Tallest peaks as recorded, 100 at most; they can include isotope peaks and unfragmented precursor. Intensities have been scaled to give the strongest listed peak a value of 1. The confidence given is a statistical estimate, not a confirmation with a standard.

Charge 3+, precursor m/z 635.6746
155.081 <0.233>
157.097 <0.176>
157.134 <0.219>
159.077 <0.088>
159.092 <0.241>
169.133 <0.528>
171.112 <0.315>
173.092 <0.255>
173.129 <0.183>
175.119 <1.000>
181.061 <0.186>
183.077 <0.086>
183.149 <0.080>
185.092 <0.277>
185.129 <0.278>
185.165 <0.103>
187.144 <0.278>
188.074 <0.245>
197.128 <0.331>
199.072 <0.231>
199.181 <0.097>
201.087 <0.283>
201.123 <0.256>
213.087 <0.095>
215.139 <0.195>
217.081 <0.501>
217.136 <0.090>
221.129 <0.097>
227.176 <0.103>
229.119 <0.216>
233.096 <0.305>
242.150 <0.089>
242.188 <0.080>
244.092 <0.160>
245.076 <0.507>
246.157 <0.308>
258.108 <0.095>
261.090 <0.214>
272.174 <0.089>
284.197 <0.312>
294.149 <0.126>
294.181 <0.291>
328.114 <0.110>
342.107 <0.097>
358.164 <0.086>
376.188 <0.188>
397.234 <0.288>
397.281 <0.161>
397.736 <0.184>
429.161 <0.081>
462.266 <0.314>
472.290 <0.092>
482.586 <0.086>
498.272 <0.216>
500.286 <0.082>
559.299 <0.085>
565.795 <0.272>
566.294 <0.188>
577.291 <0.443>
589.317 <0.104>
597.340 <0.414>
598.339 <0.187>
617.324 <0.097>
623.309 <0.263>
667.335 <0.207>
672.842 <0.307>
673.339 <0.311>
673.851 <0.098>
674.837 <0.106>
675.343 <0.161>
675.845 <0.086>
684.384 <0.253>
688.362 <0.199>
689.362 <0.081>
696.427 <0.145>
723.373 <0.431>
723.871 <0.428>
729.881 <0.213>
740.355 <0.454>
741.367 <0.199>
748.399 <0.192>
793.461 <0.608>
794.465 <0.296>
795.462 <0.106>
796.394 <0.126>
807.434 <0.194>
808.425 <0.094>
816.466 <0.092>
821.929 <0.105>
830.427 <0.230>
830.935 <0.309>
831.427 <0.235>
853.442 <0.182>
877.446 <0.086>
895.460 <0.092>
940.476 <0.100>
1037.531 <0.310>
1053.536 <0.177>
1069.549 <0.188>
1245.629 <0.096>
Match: VALLIWGDPSLYDSSLR
ID confidence: 99%
Next best: none
PTMs: none
Molecular formula: C88H137N21O26
Share of listed intensity explained: 18%
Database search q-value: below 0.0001
Protein: Precorrin-6A synthase [deacetylating] (cobF, Q5LPH4)
Identified fragments: Imm-W (159.09), b2 (171.11), y1 (175.12), b3 (284.20), b4 (397.28), y4 (462.27), y5 (577.29), y6 (740.36), y7 (853.44), y8 (940.48), y9 (1037.53)

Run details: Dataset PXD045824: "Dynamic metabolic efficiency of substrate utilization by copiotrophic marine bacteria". Species in the dataset: Alteromonas macleodii and Ruegeria pomeroyi DSS-3. Cleaved with trypsin. Instrument: Orbitrap Fusion.